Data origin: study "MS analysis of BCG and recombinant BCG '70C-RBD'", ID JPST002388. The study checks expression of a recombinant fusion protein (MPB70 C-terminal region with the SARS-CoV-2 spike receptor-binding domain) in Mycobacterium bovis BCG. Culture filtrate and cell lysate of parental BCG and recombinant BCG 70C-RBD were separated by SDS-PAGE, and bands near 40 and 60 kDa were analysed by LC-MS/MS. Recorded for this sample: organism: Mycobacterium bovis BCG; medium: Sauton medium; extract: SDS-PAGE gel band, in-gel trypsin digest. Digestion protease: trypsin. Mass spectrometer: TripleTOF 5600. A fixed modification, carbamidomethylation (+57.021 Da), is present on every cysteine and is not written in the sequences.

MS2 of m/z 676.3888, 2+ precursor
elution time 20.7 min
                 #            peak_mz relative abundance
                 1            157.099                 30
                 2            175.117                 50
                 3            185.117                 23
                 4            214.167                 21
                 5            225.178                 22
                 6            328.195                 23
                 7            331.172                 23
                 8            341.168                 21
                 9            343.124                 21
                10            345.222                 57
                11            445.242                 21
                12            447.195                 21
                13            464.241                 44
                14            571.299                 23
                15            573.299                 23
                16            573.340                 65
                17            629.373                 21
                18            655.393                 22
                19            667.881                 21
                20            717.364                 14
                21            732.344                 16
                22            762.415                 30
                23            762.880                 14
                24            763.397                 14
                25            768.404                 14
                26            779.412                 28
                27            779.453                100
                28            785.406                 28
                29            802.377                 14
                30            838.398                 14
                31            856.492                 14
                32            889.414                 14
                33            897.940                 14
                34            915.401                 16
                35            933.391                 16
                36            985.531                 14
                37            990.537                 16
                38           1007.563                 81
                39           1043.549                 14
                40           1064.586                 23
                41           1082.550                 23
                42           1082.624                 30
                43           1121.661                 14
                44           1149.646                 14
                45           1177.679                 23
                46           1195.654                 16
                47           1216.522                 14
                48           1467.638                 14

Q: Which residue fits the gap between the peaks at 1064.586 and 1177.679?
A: Measured gap 113.093 versus residue mass 113.084: a match to leucine or isoleucine (L/I).

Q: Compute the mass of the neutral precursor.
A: First m/z − 1.00728, then × 2: 1350.763 Da.

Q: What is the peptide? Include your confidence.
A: RIPSLPDLDGIR
Est. probability: 0.99

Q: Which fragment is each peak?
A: y1 (175.117), y3-17 (328.195), y3 (345.222), y5 (573.340), p-17^2 (667.881), b7-17 (762.415), b7 (779.453), y7 (785.406), y9 (985.531), b9-17 (990.537), b9 (1007.563), b10 (1064.586), b11 (1177.679), y11 (1195.654)